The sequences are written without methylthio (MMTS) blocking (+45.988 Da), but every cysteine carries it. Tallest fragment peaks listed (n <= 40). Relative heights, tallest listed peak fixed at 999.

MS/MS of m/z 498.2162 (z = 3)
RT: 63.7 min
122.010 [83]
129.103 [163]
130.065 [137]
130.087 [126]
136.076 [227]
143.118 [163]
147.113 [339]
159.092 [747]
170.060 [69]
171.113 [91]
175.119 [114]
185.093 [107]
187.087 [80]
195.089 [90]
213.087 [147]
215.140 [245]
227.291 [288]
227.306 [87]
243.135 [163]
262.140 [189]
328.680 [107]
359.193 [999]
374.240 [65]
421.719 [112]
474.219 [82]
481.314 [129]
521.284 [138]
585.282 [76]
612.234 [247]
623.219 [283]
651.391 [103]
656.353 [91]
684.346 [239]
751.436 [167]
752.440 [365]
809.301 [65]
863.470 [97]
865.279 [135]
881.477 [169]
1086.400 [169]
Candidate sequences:
1) VAVHGGYWCDPDK, very high
Modifications: only the fixed ones
Molecular formula: C66H93N17O19S2
Bond coverage: 10 of 12
Neutral mass: 1491.627 Da
Residues the ladder does not order: V1-A2
Peak labels:
ion	m/z
y1	147.113
y2	262.140
y3	359.193
y4	474.219
y5	623.219
y6	809.301
y9	1086.400
y10^2	612.234
b2	171.113
b6	521.284
b7	684.346
y1-H2O	129.103
y1-NH3	130.087
a2	143.118
a7	656.353
DP-CO internal	185.093
HG internal	195.089
DP internal	213.087
immonium Y	136.076
immonium W	159.092

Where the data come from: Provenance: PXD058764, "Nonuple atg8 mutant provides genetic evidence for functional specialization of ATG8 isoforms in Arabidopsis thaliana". The origin of the sample is Arabidopsis thaliana. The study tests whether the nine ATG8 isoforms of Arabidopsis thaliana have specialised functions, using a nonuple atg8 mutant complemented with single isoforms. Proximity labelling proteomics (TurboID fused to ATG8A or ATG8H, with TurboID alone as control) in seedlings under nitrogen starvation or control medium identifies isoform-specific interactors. Sample conditions: strain: Col-0; material: seedlings, 7-day-old; extract: streptavidin pull-down of biotinylated proteins, on-bead trypsin digest. Cleavage enzyme: trypsin. MS/MS on Orbitrap Exploris 480, fragmentation by HCD.